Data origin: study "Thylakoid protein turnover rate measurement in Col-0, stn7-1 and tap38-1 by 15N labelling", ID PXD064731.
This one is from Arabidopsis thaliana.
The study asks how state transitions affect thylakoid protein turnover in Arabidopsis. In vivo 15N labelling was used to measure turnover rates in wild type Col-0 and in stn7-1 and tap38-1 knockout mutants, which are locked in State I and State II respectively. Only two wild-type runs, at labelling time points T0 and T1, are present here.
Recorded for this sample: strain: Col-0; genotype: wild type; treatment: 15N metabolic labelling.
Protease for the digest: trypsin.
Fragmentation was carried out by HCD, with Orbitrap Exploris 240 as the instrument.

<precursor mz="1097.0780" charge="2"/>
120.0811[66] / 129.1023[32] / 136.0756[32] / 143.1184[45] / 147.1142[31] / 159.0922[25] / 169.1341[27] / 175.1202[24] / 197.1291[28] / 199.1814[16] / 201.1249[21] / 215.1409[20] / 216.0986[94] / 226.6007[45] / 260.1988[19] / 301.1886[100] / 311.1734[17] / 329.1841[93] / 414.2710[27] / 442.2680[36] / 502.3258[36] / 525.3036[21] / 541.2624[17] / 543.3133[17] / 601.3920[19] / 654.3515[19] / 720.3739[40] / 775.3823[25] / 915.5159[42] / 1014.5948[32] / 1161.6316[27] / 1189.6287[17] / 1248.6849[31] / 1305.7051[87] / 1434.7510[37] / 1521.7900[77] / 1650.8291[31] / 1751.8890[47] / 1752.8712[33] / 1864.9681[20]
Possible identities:
1) SAGILTESEGSFVNEAVELLK: high
Mods: none
Elemental formula: C96H157N23O35
Theoretical neutral mass: 2192.1212 Da
Mass error: +9.2 ppm
Intensity explained: 73%
Cleavages seen: 14 of 20
Measured neutral mass: 2192.141 Da
Stretches of unproven order: S1-G3, S11-F12, N14-A16, E18-L19
Ions assigned: [(120.0811, "imm F"), (129.1023, "y1-H2O"), (147.1142, "y1"), (197.1291, "int(LT-H2O)"), (215.1409, "int(LT)"), (216.0986, "b3"), (260.1988, "y2"), (301.1886, "a4"), (311.1734, "b4-H2O"), (329.1841, "b4"), (414.2710, "a5"), (442.2680, "b5"), (502.3258, "y4"), (525.3036, "b6-H2O"), (543.3133, "b6"), (601.3920, "y5"), (654.3515, "b7-H2O"), (915.5159, "y8"), (1014.5948, "y9"), (1248.6849, "y11"), (1305.7051, "y12"), (1434.7510, "y13"), (1521.7900, "y14"), (1650.8291, "y15"), (1751.8890, "y16"), (1864.9681, "y17")]